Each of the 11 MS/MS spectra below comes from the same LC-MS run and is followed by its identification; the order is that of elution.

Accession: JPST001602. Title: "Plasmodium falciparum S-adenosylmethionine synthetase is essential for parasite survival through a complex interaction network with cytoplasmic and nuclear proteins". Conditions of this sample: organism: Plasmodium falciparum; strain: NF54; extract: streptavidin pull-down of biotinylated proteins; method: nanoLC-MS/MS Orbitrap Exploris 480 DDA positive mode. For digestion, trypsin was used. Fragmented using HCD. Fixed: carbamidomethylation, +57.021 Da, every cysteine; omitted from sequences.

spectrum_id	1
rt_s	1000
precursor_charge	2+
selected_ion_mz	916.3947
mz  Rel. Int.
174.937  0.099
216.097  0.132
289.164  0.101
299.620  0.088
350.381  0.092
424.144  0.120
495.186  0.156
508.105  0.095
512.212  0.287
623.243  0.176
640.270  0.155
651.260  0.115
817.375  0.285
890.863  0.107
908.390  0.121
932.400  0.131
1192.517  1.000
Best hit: [Gln->pyro-Glu]-QATNNQPYDYNNHNR
Assignment confidence: 90%
Theoretical neutral mass: 1830.7670 Da
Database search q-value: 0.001
Annotation: {"1192.517": "y9", "512.212": "b5", "817.375": "y6", "623.243": "b6-NH3", "495.186": "b5-NH3", "640.270": "b6", "216.097": "internal TN", "932.400": "y7", "289.164": "y2"}

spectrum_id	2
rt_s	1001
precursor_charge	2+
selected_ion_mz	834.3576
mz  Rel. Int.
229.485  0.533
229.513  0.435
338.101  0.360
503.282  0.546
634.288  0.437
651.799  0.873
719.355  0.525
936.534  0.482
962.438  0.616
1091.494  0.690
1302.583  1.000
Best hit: YSDPNEENTDENLK
Assignment confidence: 90%
Theoretical neutral mass: 1666.6958 Da
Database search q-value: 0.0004
Annotation: {"1302.583": "y11", "651.799": "y11++", "1091.494": "y9", "962.438": "y8", "503.282": "y4", "719.355": "y6"}

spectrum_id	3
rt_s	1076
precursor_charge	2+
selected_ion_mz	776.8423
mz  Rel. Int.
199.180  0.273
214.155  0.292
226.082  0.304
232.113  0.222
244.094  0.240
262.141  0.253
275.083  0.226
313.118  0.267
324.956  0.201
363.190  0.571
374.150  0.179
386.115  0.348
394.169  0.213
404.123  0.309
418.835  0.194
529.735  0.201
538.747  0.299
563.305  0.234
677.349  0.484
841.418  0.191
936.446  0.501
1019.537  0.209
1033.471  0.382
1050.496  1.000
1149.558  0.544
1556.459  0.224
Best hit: ENCVNCVNTVTDK
Assignment confidence: 99%
Theoretical neutral mass: 1551.6657 Da
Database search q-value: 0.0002
Annotation: {"1050.496": "y9", "363.190": "y3", "1149.558": "y10", "936.446": "y8", "677.349": "y6", "1033.471": "y9-NH3", "386.115": "b3-H2O", "404.123": "b3", "226.082": "b2-H2O", "262.141": "y2", "244.094": "b2", "563.305": "y5", "275.083": "internal NC", "374.150": "internal NCV"}

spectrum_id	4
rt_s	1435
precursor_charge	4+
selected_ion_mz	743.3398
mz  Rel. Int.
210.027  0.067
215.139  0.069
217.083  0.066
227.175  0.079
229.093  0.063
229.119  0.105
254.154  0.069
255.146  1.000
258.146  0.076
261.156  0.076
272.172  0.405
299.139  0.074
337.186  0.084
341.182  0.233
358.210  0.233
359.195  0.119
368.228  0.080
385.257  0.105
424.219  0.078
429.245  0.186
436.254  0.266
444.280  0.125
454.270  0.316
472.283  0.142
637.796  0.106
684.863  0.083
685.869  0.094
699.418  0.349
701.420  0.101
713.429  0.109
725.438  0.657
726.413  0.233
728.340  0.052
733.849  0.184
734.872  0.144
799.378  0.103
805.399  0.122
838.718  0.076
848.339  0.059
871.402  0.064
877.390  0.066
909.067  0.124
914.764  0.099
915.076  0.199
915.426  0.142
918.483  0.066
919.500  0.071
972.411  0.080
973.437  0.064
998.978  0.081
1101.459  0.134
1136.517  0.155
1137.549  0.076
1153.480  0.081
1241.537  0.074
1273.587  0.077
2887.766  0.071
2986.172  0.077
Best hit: DINNCNDKGENVNPLHYNDSIDAPNK
Assignment confidence: 90%
Theoretical neutral mass: 2969.3210 Da
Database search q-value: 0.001
Annotation: {"341.182": "y3-NH3", "358.210": "y3", "429.245": "y4", "733.849": "y13-NH3++", "1136.517": "y10", "229.119": "b2", "799.378": "y14++", "998.978": "y18++", "1273.587": "y11", "838.718": "y22+++", "261.156": "y2"}

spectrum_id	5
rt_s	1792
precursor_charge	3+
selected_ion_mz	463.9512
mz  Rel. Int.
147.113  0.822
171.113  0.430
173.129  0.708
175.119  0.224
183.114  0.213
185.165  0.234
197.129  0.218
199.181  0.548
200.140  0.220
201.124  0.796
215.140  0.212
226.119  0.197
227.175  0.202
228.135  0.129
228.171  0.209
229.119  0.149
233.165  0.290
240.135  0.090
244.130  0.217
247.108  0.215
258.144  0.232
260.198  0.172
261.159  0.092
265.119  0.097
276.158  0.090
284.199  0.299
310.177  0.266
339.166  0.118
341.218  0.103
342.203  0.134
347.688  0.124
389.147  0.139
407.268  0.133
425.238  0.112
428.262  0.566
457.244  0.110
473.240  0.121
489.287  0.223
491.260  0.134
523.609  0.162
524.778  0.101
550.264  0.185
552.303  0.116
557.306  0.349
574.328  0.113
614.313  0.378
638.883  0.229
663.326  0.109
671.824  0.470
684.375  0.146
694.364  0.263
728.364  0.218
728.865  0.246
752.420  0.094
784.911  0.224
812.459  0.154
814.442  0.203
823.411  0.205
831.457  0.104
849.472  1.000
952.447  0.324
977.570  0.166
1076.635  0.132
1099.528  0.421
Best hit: LSIVKPSIYLEK
Assignment confidence: 99%
Theoretical neutral mass: 1388.8279 Da
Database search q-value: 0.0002
Annotation: {"849.472": "y7", "147.113": "y1", "201.124": "b2", "173.129": "a2", "258.144": "y2-H2O", "638.883": "y11++", "489.287": "y8++", "183.114": "b2-H2O", "977.570": "y8", "1076.635": "y9", "552.303": "y4", "574.328": "internal PSIYL", "425.238": "y7++", "831.457": "y7-H2O", "752.420": "y6", "276.158": "y2"}
Likely co-fragmented peptide: IGILIDKFEEHEGPVR, charge 4, m/z 463.76; its peaks: b2 171.113, y1 175.119, b3 284.199, y4 428.262, y5 557.306, y6 694.364, y7 823.411, y8 952.447

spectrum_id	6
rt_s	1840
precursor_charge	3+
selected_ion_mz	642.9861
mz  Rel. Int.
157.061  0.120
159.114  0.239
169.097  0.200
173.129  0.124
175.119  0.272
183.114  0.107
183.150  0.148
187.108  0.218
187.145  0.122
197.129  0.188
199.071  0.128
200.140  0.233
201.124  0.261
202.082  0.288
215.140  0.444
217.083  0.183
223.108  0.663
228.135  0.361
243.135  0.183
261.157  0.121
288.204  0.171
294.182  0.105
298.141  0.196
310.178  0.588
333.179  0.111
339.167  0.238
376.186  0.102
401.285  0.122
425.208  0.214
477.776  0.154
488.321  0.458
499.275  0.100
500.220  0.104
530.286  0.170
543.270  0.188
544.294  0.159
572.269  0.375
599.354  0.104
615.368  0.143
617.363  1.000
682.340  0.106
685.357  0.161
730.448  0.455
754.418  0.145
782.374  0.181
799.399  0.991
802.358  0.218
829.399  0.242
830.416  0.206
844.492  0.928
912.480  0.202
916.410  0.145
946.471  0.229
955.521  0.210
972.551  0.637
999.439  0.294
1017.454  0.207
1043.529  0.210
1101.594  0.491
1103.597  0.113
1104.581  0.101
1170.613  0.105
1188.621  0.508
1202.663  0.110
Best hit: SYNCSIVSYVHSVGNIK
Assignment confidence: 90%
Theoretical neutral mass: 1925.9305 Da
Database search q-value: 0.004
Annotation: {"617.363": "y6", "223.108": "a2", "830.416": "y15-NH3++", "754.418": "y7", "1103.597": "y10", "1202.663": "y11", "599.354": "y6-H2O"}

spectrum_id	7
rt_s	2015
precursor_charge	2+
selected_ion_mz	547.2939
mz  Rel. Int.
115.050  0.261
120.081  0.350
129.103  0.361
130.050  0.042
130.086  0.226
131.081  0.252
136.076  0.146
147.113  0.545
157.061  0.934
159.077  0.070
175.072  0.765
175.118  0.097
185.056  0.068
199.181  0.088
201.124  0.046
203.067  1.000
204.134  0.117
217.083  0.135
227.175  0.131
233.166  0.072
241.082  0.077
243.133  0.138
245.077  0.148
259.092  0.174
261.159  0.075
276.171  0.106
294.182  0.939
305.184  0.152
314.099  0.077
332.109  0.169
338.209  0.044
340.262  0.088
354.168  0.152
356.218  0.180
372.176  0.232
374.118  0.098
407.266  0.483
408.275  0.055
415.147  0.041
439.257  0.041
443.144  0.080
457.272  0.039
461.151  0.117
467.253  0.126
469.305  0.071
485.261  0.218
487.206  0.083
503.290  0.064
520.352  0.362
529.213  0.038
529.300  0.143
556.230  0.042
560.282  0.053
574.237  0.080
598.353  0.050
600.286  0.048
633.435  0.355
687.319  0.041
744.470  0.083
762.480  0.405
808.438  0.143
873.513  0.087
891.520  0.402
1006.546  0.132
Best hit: SDEELLIFK
Assignment confidence: 99%
Theoretical neutral mass: 1092.5703 Da
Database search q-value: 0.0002
Annotation: {"203.067": "b2", "294.182": "y2", "175.072": "a2", "147.113": "y1", "407.266": "y3", "762.480": "y6", "891.520": "y7", "520.352": "y4", "129.103": "y1-H2O", "633.435": "y5", "120.081": "imm(F)", "372.176": "internal EEL", "130.086": "y1-NH3", "485.261": "internal EELL", "356.218": "internal ELL", "259.092": "internal EE", "332.109": "b3", "354.168": "internal EEL-H2O", "245.077": "internal DE", "243.133": "internal EL", "217.083": "internal DE-CO", "1006.546": "y8", "227.175": "internal LL", "461.151": "b4", "276.171": "y2-H2O", "374.118": "internal DEE", "199.181": "internal LL-CO", "340.262": "internal LLI", "873.513": "y7-H2O", "744.470": "y6-H2O", "487.206": "internal DEEL", "443.144": "b4-H2O", "574.237": "b5", "314.099": "b3-H2O", "241.082": "internal EE-H2O", "261.159": "internal IF", "233.166": "internal IF-CO", "469.305": "internal ELLI", "185.056": "b2-H2O", "338.209": "internal ELL-H2O", "556.230": "b5-H2O", "687.319": "b6"}

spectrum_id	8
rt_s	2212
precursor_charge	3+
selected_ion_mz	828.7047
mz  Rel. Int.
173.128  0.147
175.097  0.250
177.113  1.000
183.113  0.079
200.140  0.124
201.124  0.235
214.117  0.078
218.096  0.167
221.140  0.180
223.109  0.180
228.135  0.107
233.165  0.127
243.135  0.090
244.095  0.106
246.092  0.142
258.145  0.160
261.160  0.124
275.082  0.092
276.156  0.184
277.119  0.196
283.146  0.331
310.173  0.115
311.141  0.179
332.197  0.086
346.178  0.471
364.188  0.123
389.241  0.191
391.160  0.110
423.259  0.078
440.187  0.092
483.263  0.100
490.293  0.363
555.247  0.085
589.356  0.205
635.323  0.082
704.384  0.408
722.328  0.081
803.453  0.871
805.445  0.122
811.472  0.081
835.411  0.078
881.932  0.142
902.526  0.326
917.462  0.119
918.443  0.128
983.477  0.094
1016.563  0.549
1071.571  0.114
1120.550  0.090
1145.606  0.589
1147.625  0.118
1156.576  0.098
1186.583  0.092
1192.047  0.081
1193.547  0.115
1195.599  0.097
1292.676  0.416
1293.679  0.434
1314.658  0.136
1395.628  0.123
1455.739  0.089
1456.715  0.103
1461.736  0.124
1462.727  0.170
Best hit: NMNCMASDVFQDYVKEELYK
Assignment confidence: 90%
Theoretical neutral mass: 2483.0807 Da
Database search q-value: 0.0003
Annotation: {"1462.727": "y11 isotope", "218.096": "a2", "881.932": "y14++", "246.092": "b2", "1314.658": "y10", "1461.736": "y11", "917.462": "y15++", "310.173": "y2", "1071.571": "y8", "1186.583": "y9", "423.259": "y3"}

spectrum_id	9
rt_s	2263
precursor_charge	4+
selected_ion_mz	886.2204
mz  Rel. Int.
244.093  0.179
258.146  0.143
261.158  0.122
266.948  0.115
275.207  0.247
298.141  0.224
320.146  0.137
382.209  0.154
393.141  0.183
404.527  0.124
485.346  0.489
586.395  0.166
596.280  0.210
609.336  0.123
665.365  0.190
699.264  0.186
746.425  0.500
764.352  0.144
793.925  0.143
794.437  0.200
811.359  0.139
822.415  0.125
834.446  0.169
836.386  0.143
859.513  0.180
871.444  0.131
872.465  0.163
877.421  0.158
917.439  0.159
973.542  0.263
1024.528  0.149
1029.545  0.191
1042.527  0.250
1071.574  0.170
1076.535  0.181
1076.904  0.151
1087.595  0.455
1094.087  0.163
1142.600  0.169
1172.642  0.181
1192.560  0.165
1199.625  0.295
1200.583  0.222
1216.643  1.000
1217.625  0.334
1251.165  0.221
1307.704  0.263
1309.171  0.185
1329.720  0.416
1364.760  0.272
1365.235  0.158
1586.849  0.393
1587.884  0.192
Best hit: VSENNGDVILSIDKEQTIGSLIENNICTPIKK
Assignment confidence: 90%
Theoretical neutral mass: 3540.8345 Da
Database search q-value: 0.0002
Annotation: {"1216.643": "y10", "746.425": "y6", "485.346": "y4", "1087.595": "y9", "1329.720": "y11", "1586.849": "y14", "1199.625": "y10-NH3", "1307.704": "y23++", "973.542": "y8", "275.207": "y2", "298.141": "b3-H2O", "1251.165": "y22++", "1029.545": "y18++", "665.365": "y11++", "699.264": "b7-NH3", "859.513": "y7", "244.093": "internal EN", "834.446": "y22+++", "1142.600": "y20-NH3++", "586.395": "y5", "793.925": "y14++", "258.146": "internal KE", "871.444": "b16++"}

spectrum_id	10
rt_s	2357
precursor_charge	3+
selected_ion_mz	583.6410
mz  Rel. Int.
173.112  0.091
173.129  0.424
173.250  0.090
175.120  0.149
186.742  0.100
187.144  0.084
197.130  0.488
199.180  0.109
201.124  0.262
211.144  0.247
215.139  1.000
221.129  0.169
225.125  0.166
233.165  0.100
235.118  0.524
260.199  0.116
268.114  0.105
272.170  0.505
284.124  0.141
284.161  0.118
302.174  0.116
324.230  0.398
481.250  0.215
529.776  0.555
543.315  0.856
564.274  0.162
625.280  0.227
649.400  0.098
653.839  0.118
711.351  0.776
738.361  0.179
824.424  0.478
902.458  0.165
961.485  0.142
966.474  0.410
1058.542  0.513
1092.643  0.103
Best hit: ELSLTFPHIFYEPR
Assignment confidence: 99%
Theoretical neutral mass: 1747.8934 Da
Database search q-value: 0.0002
Annotation: {"215.139": "a2", "711.351": "y5", "529.776": "y8++", "235.118": "internal PH", "1058.542": "y8", "272.170": "y2", "824.424": "y6", "173.129": "internal LS-CO", "201.124": "internal LS", "481.250": "y7++", "225.125": "b2-H2O", "564.274": "y4", "175.120": "y1", "961.485": "y7", "653.839": "y10++", "302.174": "a3"}

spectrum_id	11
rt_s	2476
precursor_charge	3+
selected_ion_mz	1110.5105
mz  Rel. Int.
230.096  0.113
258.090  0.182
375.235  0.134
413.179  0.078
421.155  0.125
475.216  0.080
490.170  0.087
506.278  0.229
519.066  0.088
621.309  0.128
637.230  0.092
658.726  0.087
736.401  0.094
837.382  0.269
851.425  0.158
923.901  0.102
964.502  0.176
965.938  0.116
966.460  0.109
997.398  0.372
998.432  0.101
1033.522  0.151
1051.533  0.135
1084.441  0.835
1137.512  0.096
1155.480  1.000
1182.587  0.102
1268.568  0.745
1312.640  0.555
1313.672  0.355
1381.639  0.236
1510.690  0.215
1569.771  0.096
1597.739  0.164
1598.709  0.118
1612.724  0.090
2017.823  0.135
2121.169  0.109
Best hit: SHTSPILDLSFNPCYSEILASCSEDMSIR
Assignment confidence: 99%
Theoretical neutral mass: 3328.5050 Da
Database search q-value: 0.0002
Annotation: {"1155.480": "y10", "1084.441": "y9", "1268.568": "y11", "1312.640": "b12", "997.398": "y8", "837.382": "y7", "1381.639": "y12", "506.278": "y4", "1510.690": "y13", "258.090": "internal PC", "964.502": "b9", "1597.739": "y14", "851.425": "b8", "1033.522": "b10-H2O", "1051.533": "b10", "375.235": "y3", "621.309": "y5", "421.155": "internal PCY", "965.938": "b17-H2O++", "230.096": "internal PC-CO", "736.401": "b7", "637.230": "internal PCYSE", "1612.724": "y28-H2O++", "413.179": "b4"}